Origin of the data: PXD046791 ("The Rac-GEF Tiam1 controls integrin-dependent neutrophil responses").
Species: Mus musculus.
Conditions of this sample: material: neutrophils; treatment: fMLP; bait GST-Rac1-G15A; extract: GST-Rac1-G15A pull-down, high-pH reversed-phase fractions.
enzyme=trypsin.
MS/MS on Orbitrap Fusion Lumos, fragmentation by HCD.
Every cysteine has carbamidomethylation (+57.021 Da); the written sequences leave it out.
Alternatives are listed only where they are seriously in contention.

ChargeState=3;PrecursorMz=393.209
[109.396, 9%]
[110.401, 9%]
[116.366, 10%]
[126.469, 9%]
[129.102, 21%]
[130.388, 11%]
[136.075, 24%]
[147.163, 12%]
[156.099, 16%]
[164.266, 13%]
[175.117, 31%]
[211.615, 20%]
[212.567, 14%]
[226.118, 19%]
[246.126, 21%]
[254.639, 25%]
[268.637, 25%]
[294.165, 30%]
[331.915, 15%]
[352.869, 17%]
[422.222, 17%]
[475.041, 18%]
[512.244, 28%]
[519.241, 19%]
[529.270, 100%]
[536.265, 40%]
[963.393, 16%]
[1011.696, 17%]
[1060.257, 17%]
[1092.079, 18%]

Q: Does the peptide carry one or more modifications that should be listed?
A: No reportable modification.

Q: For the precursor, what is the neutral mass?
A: 1176.605 Da, i.e. (m/z − 1.00728) × 3.

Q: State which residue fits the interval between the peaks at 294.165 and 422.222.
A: It works out to 128.057, which fits glutamine (Q) (residue mass 128.059).

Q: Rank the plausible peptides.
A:
* RHQNLPQER (0.99)

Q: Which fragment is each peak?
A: 529.27: y4, 536.27: b4, 175.12: y1, 294.17: b2, 512.24: y4-NH3, 268.64: b4 2+, 211.62: b3 2+, 519.24: b4-NH3, 226.12: internal PQ, 422.22: b3

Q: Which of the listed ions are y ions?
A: y1 and y4.

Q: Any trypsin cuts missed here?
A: n = 1; after R1.

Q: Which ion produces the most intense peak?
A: The ion observed at m/z 529.270 is y4. It represents the last 4 residues (PQER), charge 1+.